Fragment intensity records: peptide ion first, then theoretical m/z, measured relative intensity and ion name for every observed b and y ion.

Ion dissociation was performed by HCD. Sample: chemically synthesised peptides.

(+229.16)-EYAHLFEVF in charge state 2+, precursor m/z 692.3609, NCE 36
[166.09,3] y1
[265.15,3] y2
[359.21,3] b1
[365.69,100] b4(2+)
[422.23,36] b5(2+)
[495.77,14] b6(2+)
[522.28,8] b2
[560.29,22] b7(2+)
[593.31,58] b3
[730.37,36] b4
[843.46,7] b5
[990.52,1] b6

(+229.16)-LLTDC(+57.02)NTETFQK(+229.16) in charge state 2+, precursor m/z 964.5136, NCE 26
[343.25,54] b1
[376.28,44] y1
[456.34,44] b2
[504.33,25] y2
[557.39,23] b3
[651.40,18] y3
[672.41,100] b4
[752.45,33] y4
[881.49,13] y5
[946.49,17] b6
[1047.53,10] b7
[1176.58,20] b8
[1256.61,70] y8
[1277.62,12] b9
[1371.64,23] y9
[1472.69,37] y10
[1552.75,18] b11
[1585.77,33] y11

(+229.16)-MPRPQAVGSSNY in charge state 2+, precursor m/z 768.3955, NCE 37
[182.08,29] y1
[296.12,13] y2
[361.21,70] b1
[455.76,15] b6(2+)
[505.29,13] b7(2+)
[533.81,27] b8(2+)
[577.32,44] b9(2+)
[614.36,20] b3
[620.84,28] b10(2+)
[677.86,100] b11(2+)
[711.42,8] b4
[839.48,24] b5
[910.51,16] b6
[922.43,16] y9
[1009.58,15] b7
[1066.60,11] b8
[1153.63,10] b9
[1175.58,76] y11
[1354.71,10] b11

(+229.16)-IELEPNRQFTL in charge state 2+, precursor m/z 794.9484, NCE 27
[233.15,11] y2
[343.25,48] b1
[472.30,41] b2
[508.28,4] y4
[541.31,33] b7(2+)
[585.38,19] b3
[605.34,15] b8(2+)
[664.38,4] y5
[678.88,30] b9(2+)
[714.42,100] b4
[729.40,52] b10(2+)
[875.47,67] y7
[925.52,4] b6
[1004.52,11] y8
[1117.60,15] y9
[1246.64,19] y10

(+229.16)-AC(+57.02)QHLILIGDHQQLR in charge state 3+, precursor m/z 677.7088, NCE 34
[175.12,9] y1
[288.20,2] y2
[301.21,5] b1
[363.68,100] b4(2+)
[416.26,2] y3
[420.22,62] b5(2+)
[427.22,3] y7(2+)
[461.24,5] b2
[476.77,26] b6(2+)
[483.76,3] y8(2+)
[533.31,10] b7(2+)
[544.32,3] y4
[589.30,28] b3
[675.87,2] b10(2+)
[681.38,28] y5
[726.36,19] b4
[744.40,2] b11(2+)
[796.41,3] y6
[839.44,3] b5
[853.43,21] y7
[929.00,3] b14(2+)
[952.52,2] b6
[966.51,17] y8
[1079.60,17] y9
[1192.68,10] y10
[1305.76,2] y11

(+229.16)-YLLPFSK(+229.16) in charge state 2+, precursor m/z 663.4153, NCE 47
[376.28,15] y1
[393.23,100] b1
[463.31,21] y2
[506.32,50] b2
[610.38,9] y3
[619.40,12] b3
[707.43,29] y4
[820.51,3] y5

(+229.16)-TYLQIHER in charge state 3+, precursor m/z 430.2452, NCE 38
[175.12,32] y1
[221.11,20] y3(2+)
[277.66,3] y4(2+)
[304.16,21] y2
[331.22,49] b1
[441.22,52] y3
[493.29,6] b6(2+)
[494.28,100] b2
[554.30,27] y4
[607.37,37] b3
[682.36,11] y5
[735.42,14] b4
[795.45,2] y6

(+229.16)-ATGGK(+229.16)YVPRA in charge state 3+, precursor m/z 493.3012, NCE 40
[246.16,3] y2
[301.21,25] b1
[343.21,24] y3
[402.26,9] b2
[437.28,100] b5(2+)
[442.28,7] y4
[459.28,6] b3
[481.80,1] y6(2+)
[510.31,3] y7(2+)
[516.30,5] b4
[518.81,94] b6(2+)
[538.82,10] y8(2+)
[568.35,49] b7(2+)
[589.35,26] y9(2+)
[605.34,6] y5
[616.87,9] b8(2+)
[1076.64,2] y8
[1177.69,1] y9

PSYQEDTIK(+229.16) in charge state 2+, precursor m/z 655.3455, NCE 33
[185.09,38] b2
[348.16,16] b3
[376.28,100] y1
[476.21,19] b4
[489.36,39] y2
[590.41,61] y3
[605.26,12] b5
[606.82,5] y8(2+)
[705.43,67] y4
[720.28,11] b6
[834.48,73] y5
[962.54,27] y6
[1125.60,13] y7
[1212.63,9] y8